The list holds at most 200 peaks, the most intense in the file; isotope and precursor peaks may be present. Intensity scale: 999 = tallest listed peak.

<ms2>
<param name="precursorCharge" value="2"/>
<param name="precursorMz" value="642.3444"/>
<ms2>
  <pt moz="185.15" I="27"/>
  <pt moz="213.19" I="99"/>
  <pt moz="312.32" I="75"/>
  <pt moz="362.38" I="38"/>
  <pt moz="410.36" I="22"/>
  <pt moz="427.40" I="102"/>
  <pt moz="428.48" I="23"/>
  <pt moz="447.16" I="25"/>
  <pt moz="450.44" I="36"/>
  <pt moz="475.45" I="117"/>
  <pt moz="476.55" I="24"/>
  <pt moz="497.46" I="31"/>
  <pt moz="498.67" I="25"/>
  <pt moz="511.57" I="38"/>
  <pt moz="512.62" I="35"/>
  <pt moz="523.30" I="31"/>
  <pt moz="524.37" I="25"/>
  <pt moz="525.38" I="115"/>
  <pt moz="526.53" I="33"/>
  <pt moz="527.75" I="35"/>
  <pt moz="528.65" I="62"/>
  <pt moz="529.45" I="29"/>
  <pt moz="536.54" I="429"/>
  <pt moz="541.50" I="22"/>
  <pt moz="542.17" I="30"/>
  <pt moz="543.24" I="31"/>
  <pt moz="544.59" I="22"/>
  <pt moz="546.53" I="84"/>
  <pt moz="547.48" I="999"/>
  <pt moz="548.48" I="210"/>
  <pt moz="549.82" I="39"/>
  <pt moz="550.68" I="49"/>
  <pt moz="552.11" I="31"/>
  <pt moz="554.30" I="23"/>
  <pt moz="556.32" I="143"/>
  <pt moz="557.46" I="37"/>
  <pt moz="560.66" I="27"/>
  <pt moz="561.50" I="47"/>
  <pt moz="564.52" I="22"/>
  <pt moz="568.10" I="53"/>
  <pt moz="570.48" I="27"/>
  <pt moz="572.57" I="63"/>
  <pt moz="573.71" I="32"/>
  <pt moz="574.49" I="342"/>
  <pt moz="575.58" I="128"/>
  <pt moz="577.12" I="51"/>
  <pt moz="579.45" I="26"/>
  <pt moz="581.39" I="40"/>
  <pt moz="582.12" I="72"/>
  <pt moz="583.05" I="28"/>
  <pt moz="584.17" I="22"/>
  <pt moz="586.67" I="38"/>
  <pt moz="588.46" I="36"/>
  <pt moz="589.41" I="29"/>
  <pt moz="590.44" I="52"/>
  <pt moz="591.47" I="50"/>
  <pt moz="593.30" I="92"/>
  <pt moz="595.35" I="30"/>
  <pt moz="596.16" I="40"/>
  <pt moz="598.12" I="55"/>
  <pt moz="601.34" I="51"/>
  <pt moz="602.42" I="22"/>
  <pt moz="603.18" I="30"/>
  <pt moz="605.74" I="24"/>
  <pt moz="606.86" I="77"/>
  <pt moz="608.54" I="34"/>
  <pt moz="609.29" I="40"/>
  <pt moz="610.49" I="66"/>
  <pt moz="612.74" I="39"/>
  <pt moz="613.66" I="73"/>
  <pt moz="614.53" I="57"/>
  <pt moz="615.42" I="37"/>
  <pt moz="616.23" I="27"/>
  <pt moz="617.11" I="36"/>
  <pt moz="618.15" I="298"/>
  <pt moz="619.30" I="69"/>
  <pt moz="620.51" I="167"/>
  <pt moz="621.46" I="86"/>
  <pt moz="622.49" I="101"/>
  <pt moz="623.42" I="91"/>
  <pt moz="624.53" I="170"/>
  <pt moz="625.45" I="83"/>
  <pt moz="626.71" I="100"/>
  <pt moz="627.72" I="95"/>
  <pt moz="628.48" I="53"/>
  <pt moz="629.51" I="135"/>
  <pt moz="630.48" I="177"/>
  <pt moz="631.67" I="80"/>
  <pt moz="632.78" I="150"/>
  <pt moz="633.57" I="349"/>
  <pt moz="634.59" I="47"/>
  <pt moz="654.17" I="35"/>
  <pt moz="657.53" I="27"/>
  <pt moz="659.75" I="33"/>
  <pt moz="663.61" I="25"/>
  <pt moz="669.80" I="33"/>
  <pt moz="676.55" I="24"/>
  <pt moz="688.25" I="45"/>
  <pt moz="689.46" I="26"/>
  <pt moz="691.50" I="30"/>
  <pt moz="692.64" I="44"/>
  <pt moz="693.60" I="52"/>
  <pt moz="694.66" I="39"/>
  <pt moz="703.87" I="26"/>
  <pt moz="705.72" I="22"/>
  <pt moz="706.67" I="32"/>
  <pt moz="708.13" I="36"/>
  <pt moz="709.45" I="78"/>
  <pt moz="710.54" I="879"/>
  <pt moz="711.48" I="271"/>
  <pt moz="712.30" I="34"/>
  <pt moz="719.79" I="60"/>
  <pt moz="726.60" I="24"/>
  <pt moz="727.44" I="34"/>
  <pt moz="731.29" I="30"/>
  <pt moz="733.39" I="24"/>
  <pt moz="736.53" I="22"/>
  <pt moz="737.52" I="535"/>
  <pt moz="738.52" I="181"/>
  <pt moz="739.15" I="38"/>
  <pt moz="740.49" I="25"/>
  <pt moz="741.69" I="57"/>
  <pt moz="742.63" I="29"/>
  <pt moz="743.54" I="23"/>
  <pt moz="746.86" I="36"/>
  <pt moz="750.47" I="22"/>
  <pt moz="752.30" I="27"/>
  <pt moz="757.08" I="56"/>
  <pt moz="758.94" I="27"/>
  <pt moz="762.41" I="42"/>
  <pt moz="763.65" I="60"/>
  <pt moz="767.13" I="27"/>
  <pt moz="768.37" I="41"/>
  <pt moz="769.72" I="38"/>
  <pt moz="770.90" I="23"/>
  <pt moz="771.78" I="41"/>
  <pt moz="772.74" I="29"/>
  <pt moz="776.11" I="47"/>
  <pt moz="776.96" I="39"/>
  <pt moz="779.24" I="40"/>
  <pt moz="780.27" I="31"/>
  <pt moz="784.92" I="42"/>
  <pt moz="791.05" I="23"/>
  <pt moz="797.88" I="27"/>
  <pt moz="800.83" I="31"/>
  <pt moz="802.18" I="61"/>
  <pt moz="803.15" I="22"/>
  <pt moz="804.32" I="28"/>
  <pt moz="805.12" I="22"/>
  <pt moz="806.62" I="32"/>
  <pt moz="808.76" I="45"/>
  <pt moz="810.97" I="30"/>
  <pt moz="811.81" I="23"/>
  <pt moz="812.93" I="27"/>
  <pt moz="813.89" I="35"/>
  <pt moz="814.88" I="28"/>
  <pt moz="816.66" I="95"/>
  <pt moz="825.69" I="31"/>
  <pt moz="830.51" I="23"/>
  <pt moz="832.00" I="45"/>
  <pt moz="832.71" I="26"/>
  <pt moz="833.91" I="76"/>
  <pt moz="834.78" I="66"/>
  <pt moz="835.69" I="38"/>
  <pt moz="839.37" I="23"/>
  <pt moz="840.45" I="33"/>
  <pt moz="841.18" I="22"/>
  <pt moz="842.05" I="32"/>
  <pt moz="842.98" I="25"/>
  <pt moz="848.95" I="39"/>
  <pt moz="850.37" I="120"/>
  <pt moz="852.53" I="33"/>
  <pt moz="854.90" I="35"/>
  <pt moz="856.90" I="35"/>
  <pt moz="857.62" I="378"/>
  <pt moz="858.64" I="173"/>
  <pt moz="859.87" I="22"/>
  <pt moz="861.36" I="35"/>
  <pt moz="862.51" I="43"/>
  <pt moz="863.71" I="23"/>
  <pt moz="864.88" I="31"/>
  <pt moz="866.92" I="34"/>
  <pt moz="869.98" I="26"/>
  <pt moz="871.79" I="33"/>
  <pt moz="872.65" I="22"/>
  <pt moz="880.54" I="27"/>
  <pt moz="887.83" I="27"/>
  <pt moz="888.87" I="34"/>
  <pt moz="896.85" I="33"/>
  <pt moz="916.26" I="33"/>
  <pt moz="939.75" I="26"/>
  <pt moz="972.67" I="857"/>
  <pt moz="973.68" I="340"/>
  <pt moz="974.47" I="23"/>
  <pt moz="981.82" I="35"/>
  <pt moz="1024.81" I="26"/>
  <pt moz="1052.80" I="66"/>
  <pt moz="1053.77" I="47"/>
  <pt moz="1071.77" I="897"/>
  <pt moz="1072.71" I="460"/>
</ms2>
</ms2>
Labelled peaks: 450.44 -> y4+; 547.48 -> y5+; 710.54 -> y6+; 857.62 -> y7+; 972.67 -> y8+; 1071.77 -> y9+; 536.54 -> y9++; 593.30 -> y10++; 213.19 -> b2+; 427.40 -> b4+; 574.49 -> b5+; 737.52 -> b6+; 1052.80 -> b9+; 816.66 -> b7-H2O+; 546.53 -> a5+; 633.57 -> p-H2O++; 428.48 -> b4+ M+1; 548.48 -> y5+ M+1; 575.58 -> b5+ M+1; 711.48 -> y6+ M+1; 738.52 -> b6+ M+1; 858.64 -> y7+ M+1; 973.68 -> y8+ M+1; 1072.71 -> y9+ M+1
Likeliest peptide: VLVDFYPFAGR (high)
PTMs: none; Formula: C63H90N14O15; Theoretical neutral mass: 1282.6710 Da; Precursor error: +2.5 ppm; Share of listed intensity explained: 50%; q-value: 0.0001; Neutral mass: 1282.674 Da

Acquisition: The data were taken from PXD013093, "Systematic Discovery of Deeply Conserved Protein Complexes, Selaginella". The biological material was derived from Selaginella moellendorffii. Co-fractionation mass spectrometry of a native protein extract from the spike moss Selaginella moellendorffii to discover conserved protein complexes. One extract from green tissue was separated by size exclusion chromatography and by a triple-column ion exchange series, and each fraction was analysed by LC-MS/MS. Protein cleavage by trypsin. Measured on Orbitrap Fusion Lumos. Fragment m/z values are accurate only to about 0.5.